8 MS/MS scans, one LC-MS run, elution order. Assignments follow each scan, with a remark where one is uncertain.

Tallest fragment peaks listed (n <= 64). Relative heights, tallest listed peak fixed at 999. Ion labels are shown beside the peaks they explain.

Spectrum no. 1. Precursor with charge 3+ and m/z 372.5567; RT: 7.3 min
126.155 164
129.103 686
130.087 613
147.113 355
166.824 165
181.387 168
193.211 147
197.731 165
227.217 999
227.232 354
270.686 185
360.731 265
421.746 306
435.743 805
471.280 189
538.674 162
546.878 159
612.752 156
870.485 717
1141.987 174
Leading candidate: unassigned

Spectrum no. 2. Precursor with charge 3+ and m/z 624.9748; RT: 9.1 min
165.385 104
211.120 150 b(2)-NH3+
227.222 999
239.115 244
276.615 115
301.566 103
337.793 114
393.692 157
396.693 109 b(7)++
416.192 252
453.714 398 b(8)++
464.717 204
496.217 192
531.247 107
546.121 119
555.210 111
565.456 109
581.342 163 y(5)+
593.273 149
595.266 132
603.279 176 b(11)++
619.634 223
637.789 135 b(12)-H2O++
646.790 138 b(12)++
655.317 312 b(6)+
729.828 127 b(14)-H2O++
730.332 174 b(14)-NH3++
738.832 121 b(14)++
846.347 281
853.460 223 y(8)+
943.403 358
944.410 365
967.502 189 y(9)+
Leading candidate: ARPNSEHNNGQSPSHLK [fairly confident, 90%]
Mods: none; Cleavages seen: 7 of 16; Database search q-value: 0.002; Order not shown by the fragments: A1-E6, G10-Q11, P13-S14, H15-K17

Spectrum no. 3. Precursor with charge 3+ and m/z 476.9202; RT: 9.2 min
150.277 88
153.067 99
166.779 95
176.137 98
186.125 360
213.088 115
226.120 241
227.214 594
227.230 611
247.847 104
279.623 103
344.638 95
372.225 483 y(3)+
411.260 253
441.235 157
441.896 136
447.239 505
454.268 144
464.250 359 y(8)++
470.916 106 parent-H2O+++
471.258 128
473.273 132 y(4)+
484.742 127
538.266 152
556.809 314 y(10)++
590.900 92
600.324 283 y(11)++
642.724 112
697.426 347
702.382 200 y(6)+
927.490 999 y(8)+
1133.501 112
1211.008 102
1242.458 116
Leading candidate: AGTSGKPQTQTPQK [fairly confident, 90%]
Mods: none; Cleavages seen: 6 of 13; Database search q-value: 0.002; Order not shown by the fragments: A1-T3, G5-K6, P7-Q8, T9-Q10, P12-K14

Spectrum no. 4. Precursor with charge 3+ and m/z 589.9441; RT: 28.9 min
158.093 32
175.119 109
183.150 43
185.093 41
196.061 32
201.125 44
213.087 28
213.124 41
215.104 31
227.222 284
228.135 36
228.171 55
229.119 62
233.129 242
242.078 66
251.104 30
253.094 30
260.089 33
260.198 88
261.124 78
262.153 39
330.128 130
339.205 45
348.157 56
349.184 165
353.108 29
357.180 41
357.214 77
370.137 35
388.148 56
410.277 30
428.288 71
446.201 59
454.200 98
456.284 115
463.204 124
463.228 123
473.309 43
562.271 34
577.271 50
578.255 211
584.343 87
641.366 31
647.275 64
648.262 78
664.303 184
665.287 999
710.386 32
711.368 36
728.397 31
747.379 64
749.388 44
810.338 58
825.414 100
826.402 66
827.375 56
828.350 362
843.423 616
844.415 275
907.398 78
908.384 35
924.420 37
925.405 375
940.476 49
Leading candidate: no reliable match

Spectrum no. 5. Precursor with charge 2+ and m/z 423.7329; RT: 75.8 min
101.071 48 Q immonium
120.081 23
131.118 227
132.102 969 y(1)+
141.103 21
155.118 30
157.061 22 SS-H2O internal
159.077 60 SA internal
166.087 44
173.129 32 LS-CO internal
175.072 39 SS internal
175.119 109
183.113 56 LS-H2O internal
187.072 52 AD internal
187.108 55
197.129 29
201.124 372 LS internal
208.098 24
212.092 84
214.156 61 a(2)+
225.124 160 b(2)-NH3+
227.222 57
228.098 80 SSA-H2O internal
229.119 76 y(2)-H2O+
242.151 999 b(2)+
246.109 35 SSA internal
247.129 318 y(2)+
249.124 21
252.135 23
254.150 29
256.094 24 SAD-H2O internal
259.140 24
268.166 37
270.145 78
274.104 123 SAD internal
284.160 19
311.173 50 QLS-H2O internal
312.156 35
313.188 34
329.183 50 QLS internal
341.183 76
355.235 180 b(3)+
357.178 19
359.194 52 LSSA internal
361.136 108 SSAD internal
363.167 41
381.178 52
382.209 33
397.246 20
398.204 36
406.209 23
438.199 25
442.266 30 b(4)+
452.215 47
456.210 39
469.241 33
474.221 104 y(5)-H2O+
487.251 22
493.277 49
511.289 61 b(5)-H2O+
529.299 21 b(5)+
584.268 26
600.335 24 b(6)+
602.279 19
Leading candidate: LQLSSADI [fairly confident, 85%]
Mods: none; Cleavages seen: 6 of 7; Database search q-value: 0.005; Order not shown by the fragments: L1-Q2

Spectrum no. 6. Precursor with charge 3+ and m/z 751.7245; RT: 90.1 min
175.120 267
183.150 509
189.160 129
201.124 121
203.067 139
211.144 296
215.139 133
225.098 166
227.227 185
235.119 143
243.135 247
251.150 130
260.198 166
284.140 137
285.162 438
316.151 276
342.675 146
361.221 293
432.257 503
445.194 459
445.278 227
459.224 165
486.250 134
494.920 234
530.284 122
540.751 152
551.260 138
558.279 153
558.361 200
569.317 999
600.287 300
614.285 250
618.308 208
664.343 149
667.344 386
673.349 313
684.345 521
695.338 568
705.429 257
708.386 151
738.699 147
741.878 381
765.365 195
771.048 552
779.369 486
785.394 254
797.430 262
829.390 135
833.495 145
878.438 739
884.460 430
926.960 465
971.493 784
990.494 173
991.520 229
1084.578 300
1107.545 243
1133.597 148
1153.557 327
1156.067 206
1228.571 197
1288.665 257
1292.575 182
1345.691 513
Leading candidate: no confident match

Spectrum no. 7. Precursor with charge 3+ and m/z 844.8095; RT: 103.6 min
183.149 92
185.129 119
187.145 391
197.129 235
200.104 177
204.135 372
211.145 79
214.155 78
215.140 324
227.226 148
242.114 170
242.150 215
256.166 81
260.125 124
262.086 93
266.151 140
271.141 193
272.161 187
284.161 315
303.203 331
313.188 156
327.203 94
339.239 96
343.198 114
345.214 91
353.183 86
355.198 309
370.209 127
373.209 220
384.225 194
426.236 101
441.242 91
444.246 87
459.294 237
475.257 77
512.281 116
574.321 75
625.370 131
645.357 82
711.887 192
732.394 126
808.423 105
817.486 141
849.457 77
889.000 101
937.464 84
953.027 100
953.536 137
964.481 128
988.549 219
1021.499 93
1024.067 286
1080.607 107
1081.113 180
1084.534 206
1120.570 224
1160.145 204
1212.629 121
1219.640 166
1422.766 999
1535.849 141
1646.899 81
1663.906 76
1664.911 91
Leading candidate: unassigned

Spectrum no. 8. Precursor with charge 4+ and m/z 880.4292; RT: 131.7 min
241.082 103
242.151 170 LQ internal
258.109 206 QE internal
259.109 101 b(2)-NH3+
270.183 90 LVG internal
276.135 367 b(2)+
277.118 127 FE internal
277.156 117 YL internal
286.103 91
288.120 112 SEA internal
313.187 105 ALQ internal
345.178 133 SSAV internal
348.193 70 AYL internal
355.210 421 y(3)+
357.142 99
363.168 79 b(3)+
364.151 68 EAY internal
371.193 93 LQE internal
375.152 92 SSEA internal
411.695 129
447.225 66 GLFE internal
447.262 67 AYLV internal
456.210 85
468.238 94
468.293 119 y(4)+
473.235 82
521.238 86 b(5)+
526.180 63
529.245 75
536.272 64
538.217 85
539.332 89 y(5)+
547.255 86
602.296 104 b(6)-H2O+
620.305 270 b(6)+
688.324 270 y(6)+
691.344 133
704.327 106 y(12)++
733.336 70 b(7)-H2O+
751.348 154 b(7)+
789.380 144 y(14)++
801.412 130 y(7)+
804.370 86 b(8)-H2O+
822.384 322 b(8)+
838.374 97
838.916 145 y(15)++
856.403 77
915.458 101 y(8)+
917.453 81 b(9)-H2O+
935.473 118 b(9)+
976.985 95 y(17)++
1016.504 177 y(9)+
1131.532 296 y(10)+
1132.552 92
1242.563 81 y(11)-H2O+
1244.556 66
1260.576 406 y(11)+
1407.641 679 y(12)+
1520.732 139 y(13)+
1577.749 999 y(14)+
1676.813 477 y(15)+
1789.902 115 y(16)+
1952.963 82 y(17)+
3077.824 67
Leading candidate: FQSSAVMALQESSEAYLVGLFEDTNLC[+45.9877]AIHAK [fairly confident, 90%]

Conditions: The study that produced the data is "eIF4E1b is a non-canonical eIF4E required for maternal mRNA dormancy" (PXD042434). Sample origin: Danio rerio. Proteins were proteolysed with trypsin. The experiment used HCD for fragmentation.